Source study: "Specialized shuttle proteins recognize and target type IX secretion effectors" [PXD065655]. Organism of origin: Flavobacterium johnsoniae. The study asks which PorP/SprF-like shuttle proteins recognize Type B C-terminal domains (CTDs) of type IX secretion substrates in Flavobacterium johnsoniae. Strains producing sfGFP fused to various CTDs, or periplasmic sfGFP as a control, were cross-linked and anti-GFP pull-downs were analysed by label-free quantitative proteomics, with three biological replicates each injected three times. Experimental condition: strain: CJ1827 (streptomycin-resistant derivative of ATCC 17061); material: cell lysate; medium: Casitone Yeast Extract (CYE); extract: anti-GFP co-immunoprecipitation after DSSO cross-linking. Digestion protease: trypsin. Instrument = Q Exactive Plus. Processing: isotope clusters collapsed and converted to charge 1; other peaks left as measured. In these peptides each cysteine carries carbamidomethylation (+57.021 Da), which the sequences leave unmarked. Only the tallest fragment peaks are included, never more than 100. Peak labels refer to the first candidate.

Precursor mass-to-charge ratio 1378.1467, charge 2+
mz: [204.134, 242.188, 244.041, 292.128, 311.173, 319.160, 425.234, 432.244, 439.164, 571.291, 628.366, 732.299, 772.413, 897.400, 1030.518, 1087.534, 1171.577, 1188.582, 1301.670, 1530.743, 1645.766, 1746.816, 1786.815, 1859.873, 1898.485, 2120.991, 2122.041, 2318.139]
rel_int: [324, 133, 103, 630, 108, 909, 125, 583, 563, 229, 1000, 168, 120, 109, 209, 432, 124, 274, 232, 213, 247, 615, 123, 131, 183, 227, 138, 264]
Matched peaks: y2 204.134, y3 319.160, y4 432.244, y6 628.366, y8 772.413, y11 1030.518, y12 1087.534, y13 1188.582, y14 1301.670, y16 1530.743, y17 1645.766, y18 1746.816, y19 1859.873, y21 2120.991, b3 292.128, b4 439.164, b6-CH4SO 571.291, b7-NH3 732.299, int(PVN) 311.173
Top hit: AGYM[Oxidation]PVNFLTDNDITGGNSGSPVLN[Deamidated]GK (confidence 99%)
Molecular formula: C118H183N31O43S
Theoretical neutral mass: 2754.2807 Da
Precursor mass error: -0.7 ppm
Backbone bonds with an ion: 16 of 26
Precursor neutral mass: 2754.279 Da
Order not shown by the fragments: A1-Y3, P5-V6, N7-F8, N12-D13, G17-S19, G20-S21, P22-V23, G26-K27